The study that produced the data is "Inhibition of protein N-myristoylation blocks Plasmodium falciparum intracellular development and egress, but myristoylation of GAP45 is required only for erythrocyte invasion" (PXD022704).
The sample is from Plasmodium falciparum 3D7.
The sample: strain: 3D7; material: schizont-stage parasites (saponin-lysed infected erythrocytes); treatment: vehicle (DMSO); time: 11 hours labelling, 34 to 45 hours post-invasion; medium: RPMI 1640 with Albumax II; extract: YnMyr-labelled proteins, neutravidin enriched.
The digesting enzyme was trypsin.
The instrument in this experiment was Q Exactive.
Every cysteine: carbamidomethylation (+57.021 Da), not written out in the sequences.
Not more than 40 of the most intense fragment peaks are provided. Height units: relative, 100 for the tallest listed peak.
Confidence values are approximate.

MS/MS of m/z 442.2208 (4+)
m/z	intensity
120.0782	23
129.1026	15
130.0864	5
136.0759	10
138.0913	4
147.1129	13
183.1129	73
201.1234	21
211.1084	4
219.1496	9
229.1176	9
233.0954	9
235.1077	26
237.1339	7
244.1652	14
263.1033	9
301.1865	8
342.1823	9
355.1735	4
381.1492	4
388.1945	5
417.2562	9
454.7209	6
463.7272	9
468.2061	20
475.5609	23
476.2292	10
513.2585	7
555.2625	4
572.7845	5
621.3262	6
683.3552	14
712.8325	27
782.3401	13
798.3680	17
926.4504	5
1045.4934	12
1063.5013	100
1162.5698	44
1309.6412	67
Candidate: EVLDFVHQDHENRK
Probability: 99%
Mods: none | Monoisotopic mass: 1764.8543 Da | Precursor mass error: -0.1 ppm | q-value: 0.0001 | Organism: Plasmodium falciparum | Neutral mass: 1764.854 Da
Assigned peaks: {"immonium F": 120.0782, "y_1-H2O": 129.1026, "y_1-NH3": 130.0864, "y_1": 147.1129, "a_2": 201.1234, "b_2-H2O": 211.1084, "b_2": 229.1176, "int. DF-CO": 235.1077, "int. VH": 237.1339, "int. DF": 263.1033, "y_5 2+": 342.1823, "y_8 3+": 355.1735, "int. HQD": 381.1492, "y_9 3+": 388.1945, "y_3": 417.2562, "y_7-H2O 2+": 454.7209, "y_7 2+": 463.7272, "y_11 3+": 475.5609, "b_8-NH3 2+": 476.2292, "y_12 3+": 513.2585, "y_9-H2O 2+": 572.7845, "y_5": 683.3552, "y_11 2+": 712.8325, "y_7": 926.4504, "y_8-H2O": 1045.4934, "y_8": 1063.5013, "y_9": 1162.5698, "y_10": 1309.6412}